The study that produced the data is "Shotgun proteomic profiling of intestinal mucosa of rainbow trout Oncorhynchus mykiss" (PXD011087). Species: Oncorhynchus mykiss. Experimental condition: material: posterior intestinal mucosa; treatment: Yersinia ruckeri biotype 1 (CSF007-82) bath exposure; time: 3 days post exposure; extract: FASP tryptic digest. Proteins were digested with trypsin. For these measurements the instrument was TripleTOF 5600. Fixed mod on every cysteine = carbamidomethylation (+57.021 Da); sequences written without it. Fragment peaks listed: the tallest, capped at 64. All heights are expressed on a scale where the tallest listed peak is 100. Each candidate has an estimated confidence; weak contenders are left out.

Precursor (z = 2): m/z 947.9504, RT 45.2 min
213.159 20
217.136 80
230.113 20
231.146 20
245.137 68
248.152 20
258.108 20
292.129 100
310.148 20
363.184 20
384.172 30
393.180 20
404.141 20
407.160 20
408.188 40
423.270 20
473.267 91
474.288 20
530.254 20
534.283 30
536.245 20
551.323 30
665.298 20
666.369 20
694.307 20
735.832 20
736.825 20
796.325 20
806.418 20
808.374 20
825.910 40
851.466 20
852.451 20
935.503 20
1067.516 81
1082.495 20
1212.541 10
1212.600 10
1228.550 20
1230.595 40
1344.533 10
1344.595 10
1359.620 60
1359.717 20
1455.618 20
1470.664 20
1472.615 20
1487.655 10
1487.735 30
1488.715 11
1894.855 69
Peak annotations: 217.136 -> a2, 230.113 -> QE-CO internal, 245.137 -> b2, 258.108 -> QE internal, 292.129 -> YQ internal, 408.188 -> b3, 534.283 -> y4-NH3, 536.245 -> b4, 551.323 -> y4, 665.298 -> b5, 735.832 -> y12-NH3++, 736.825 -> b12++, 851.466 -> y7, 1067.516 -> y9, 1212.541 -> b10-NH3, 1212.600 -> y10-H2O, 1230.595 -> y10, 1344.595 -> b11, 1359.620 -> y11, 1455.618 -> b12-NH3, 1470.664 -> y12-NH3, 1472.615 -> b12
Best match: MIYQEYDTGKDQYIK
Probability: 99%
PTMs: none
Error: +2.3 ppm
Bond coverage: 8 of 14
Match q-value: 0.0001
Observed mass: 1893.886 Da
Residues whose order the peaks leave open: M1-I2, D7-T8, G9-D11, Y13-K15